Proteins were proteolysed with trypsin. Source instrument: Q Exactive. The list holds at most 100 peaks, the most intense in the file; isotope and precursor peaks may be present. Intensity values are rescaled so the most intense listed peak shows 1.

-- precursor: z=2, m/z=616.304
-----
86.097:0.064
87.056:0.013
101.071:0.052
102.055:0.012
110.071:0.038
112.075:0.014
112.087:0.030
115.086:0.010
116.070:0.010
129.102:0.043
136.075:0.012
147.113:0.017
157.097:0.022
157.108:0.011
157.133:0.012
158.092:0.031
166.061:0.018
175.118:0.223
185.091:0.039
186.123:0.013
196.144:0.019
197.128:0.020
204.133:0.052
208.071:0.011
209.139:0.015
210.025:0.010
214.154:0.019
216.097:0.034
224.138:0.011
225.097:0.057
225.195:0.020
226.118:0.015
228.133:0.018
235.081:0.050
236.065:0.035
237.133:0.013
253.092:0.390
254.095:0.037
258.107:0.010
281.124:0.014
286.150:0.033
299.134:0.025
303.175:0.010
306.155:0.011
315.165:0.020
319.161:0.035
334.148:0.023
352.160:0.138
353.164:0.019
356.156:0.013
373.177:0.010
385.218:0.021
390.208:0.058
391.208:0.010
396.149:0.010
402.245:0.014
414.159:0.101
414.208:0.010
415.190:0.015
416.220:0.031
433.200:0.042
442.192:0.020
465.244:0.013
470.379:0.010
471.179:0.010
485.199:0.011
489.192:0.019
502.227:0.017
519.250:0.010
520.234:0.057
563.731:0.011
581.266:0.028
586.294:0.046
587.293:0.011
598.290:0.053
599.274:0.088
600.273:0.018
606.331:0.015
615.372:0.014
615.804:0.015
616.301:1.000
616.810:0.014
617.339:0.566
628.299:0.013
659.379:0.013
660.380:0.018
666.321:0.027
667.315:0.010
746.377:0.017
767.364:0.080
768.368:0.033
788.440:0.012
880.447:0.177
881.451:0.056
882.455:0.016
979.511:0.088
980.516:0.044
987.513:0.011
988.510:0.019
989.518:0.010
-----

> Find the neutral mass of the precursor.
Take the m/z, subtract 1.00728, multiply what remains by 2, and you get 1230.593 Da.

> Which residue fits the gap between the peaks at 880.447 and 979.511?
Gap of 99.064 observed, consistent with residue mass 99.068 for valine (V).

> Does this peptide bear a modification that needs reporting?
No.

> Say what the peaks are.
- y1, 175.118
- y4, 390.208
- y5, 519.250
- y6, 666.321
- y7, 767.364
- y8, 880.447
- y9, 979.511
- b2, 253.092
- b3, 352.160
- b4, 465.244
- y1-H2O, 157.108
- y1-NH3, 158.092
- y4-NH3, 373.177
- y5-NH3, 502.227
- b2-H2O, 235.081
- b3-H2O, 334.148
- a2, 225.097
- parent++, 616.301
- int HV-CO, 209.139
- int GGT, 216.097
- int HV, 237.133
- immonium L/I, 86.097
- immonium E, 102.055
- immonium H, 110.071
- immonium R-NH3, 112.087
- b2 13C, 254.095
- b3 13C, 353.164
- y4 13C, 391.208
- y7 13C, 768.368
- y8 13C, 881.451
- y8 13C2, 882.455
- y9 13C, 980.516

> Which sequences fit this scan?
  DHVLTFEGGTR [almost certain]

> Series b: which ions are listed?
b2, b3 and b4.

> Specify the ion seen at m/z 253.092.
The m/z 253.092 peak is b2, meaning the first 2 residues (DH), charge 1+.

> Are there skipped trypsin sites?
No site was missed.